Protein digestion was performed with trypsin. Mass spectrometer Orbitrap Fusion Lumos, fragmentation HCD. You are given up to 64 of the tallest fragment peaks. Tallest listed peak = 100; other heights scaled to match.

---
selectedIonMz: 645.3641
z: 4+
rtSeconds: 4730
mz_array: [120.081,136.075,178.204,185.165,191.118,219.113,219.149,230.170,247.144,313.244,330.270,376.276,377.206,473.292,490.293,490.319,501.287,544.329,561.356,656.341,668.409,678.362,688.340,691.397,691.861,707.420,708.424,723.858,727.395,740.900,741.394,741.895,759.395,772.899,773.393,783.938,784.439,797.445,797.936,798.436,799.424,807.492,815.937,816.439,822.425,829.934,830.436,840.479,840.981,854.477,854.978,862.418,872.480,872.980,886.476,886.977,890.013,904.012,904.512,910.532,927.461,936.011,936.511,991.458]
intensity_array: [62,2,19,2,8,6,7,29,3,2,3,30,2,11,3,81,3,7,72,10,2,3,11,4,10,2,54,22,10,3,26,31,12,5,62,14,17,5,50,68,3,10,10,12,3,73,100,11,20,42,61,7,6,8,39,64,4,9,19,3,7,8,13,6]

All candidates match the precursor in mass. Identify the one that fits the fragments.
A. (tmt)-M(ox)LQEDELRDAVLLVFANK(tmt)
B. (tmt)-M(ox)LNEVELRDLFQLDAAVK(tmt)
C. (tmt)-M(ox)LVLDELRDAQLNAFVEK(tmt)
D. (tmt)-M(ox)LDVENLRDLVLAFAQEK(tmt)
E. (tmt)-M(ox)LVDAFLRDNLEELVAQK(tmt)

(tmt)-M(ox)LQEDELRDAVLLVFANK(tmt), listed as A. Matching the b and y ions to the spectrum gives 15 for A, 3 for B, 3 for C, 3 for D and 3 for E.

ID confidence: confident
Interpreted peaks:
376.276 → y1
490.319 → y2
561.356 → y3
708.424 → y4
807.492 → y5
377.206 → b1
490.293 → b2
862.418 → b5
991.458 → b6
688.340 → b9++
723.858 → b10++
773.393 → b11++
829.934 → b12++
886.476 → b13++
936.011 → b14++
473.292 → y2-NH3
544.329 → y3-NH3
691.397 → y4-NH3
927.461 → b6-CH4SO
191.118 → FA-CO internal
219.113 → FA internal
219.149 → VF-CO internal
247.144 → VF internal
120.081 → F immonium
230.170 → whole tag
830.436 → b12++ iso1
886.977 → b13++ iso1
936.511 → b14++ iso1